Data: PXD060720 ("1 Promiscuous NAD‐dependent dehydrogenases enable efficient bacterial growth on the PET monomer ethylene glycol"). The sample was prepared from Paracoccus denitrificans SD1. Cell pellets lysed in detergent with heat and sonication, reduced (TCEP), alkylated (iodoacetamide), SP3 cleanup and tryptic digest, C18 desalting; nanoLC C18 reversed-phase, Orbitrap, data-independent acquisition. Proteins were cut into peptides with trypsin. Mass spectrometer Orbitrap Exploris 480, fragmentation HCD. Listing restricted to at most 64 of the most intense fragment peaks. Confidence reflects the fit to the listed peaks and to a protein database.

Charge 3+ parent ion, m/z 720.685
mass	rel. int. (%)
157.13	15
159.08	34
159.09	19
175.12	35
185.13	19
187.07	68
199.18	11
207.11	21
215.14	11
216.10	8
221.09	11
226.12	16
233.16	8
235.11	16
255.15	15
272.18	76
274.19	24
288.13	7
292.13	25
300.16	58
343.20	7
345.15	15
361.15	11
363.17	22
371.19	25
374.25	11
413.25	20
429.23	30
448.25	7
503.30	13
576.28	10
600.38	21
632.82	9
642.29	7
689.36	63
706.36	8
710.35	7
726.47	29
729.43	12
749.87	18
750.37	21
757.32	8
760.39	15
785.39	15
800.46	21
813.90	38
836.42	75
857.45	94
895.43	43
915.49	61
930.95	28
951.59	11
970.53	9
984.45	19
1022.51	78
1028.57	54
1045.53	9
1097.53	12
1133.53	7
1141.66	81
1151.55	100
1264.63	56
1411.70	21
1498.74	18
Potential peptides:
#1 GEIAYGASFIEWFGEEAKR: 99%
Modifications: none; Formula: C100H142N24O30; Calculated mass: 2159.0324 Da; Source protein: Succinate semialdehyde dehydrogenase (Pden_2257, A1B4A5); Residues: 116-134; Protein's organism: Paracoccus denitrificans; Measured neutral mass: 2159.033 Da; Order not fixed by the main ion series: G1-E2, G14-E15, A17-K18
Annotated peaks: {"int(IA-CO)": 157.13, "a2": 159.08, "imm W": 159.09, "y1": 175.12, "int(IA)": 185.13, "b2": 187.07, "int(AY-CO)": 207.11, "int(GAS)": 216.10, "int(YG)": 221.09, "int(AY)": 235.11, "int(AYG)": 292.13, "b3": 300.16, "a4": 343.20, "int(AYGA)": 363.17, "b4": 371.19, "y3": 374.25, "y4": 503.30, "y9(2+)": 576.28, "y10(2+)": 632.82, "y6": 689.36, "y11(2+)": 706.36, "y12(2+)": 749.87, "y12(2+) M+1": 750.37, "y13(2+)": 785.39, "y14(2+)": 813.90, "y7": 836.42, "y15(2+)": 895.43, "y16(2+)": 930.95, "y8": 1022.51, "y9-H2O": 1133.53, "y9": 1151.55, "y10": 1264.63, "y11": 1411.70, "y12": 1498.74}